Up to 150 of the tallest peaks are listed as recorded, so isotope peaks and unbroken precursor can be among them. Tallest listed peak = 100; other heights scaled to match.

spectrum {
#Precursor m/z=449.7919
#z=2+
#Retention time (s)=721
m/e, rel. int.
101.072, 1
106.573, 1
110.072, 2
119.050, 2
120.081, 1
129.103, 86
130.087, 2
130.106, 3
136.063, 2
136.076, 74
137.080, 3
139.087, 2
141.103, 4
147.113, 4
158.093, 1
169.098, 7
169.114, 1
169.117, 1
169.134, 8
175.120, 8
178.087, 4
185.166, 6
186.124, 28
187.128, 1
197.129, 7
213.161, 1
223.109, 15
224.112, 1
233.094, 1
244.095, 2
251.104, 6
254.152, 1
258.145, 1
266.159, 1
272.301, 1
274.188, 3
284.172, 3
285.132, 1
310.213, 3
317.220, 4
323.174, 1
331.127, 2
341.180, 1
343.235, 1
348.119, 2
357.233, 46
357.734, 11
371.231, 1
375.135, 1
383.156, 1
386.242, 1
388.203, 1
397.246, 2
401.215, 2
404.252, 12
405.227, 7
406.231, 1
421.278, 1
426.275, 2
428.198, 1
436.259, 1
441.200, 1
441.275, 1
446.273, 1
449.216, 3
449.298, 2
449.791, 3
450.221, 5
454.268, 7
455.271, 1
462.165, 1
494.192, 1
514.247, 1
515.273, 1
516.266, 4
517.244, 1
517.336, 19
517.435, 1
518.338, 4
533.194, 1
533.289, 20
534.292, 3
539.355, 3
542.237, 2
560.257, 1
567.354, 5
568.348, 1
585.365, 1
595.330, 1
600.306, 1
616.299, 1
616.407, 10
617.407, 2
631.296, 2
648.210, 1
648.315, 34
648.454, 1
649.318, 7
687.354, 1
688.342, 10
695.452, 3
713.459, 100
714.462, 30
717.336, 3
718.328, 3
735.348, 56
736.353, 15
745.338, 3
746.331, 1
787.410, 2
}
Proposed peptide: GKPVISGLK (99%)
Mods: none
Calculated monoisotopic mass: 897.5648 Da
Precursor mass error: +5.0 ppm
Share of listed intensity explained: 51%
Backbone bonds with an ion: 7 of 8
Species: Nitratidesulfovibrio vulgaris
Neutral mass: 897.569 Da
Residues whose order the peaks leave open: G7-L8
Ions assigned:
y1-H2O+: 129.103
y1-NH3+: 130.087
y1-H2O+ 13C: 130.106
y1+: 147.113
b2-NH3+: 169.098
b2+: 186.124
b2+ 13C: 187.128
internal ISG: 258.145
internal PVI: 310.213
y3+: 317.220
y7++: 357.233
y7++ 13C: 357.734
internal ISGL: 371.231
y4-H2O+: 386.242
internal PVIS: 397.246
y4+: 404.252
y8++: 421.278
p-NH3++: 441.275
p++: 449.791
internal PVISG: 454.268
internal PVISG 13C: 455.271
y5+: 517.336
y5+ 13C: 518.338
internal PVISGL: 567.354
y6+: 616.407
y6+ 13C: 617.407
y7-H2O+: 695.452
y7+: 713.459
y7+ 13C: 714.462
Apparently also in the isolation window: YSDQMVR (2+), giving y1+ 175.120, b2+ 251.104, y2+ 274.188, y3+ 405.227, b4+ 494.192, y4+ 533.289, y5+ 648.315, y6+ 735.348

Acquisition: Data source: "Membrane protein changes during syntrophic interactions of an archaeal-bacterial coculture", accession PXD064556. The study's record names Nitratidesulfovibrio vulgaris str. Hildenborough and Methanococcus maripaludis S2. Sample details: material: whole cells; medium: CCMA medium, anaerobic, 37 °C; time: stationary phase. The protease used was trypsin. Mass spectrometer Orbitrap Exploris 480, fragmentation HCD.